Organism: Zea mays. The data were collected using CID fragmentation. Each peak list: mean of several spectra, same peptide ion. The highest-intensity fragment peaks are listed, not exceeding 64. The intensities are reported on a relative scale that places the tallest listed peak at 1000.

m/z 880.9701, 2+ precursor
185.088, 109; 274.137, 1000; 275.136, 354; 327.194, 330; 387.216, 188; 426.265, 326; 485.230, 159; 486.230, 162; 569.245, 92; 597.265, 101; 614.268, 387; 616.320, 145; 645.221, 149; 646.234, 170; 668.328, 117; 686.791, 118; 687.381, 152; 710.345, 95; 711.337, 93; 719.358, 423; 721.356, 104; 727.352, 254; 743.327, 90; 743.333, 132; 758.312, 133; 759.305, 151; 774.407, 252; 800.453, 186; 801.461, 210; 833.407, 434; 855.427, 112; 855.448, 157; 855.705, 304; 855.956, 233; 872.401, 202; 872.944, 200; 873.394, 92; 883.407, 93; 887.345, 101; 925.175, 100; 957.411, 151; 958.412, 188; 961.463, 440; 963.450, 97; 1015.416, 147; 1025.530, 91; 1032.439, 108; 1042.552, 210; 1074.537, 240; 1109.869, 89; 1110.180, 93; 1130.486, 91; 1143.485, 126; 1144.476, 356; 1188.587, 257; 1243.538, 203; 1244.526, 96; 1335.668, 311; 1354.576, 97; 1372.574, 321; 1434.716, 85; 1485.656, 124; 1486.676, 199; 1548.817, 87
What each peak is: [(719.358, "y6"), (833.407, "y7 +N"), (961.463, "y8 +Q"), (1074.537, "y9 +L"), (1188.587, "y10 +N"), (1335.668, "y11 +F"), (668.328, "y11^2+"), (1434.716, "y12 +V"), (774.407, "y13^2+ +I"), (327.194, "b3 +NVI"), (426.265, "b4 +V"), (687.381, "b6 +FN"), (800.453, "b7 +L"), (1042.552, "b9 +QN"), (1025.530, "b9-NH3")]
Possible sequences:
1. NVIVFNLQNPQAEFK, 0.99
Calculated mass: 1759.9257 Da; Share of listed intensity explained: 31%; Residues whose order the peaks leave open: N1-V2, P10-K15